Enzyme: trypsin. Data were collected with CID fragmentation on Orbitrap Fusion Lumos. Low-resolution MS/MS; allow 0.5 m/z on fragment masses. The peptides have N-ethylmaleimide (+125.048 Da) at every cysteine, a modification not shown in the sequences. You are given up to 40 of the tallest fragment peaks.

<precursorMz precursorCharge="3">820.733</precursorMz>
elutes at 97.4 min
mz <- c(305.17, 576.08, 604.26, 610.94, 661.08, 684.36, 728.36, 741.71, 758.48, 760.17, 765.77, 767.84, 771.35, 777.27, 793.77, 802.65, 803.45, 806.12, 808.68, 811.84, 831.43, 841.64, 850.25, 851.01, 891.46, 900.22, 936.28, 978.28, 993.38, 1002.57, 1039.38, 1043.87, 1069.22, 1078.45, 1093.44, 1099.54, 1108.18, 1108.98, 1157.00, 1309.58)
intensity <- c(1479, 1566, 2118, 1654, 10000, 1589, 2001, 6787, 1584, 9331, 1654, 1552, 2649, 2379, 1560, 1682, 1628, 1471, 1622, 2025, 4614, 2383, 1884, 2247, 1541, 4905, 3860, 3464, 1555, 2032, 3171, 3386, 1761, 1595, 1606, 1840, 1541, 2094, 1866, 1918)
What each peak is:
y3: 305.17
b10^2: 576.08
y6: 604.26
y7: 661.08
b12^2: 684.36
b13^2: 741.71
y8: 760.17
b14-H2O^2: 806.12
y9: 831.43
b15-H2O^2: 841.64
b15^2: 851.01
b16-H2O^2: 891.46
b16^2: 900.22
y18^2: 936.28
y10: 978.28
y19^2: 993.38
y20^2: 1043.87
b20^2: 1078.45
y11: 1093.44
y21-H2O^2: 1099.54
y21^2: 1108.98
y22^2: 1157.00
y13: 1309.58
Match: FPETNPWAHASEDFAVGSVITGK
Posterior probability: 99%
Chemical formula: C112H162N28O35 | Explained intensity: 69% | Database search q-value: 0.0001 | Measured neutral mass: 2459.177 Da | Stretches of unproven order: P6-A10, S11-E12, S18-I20, T21-K23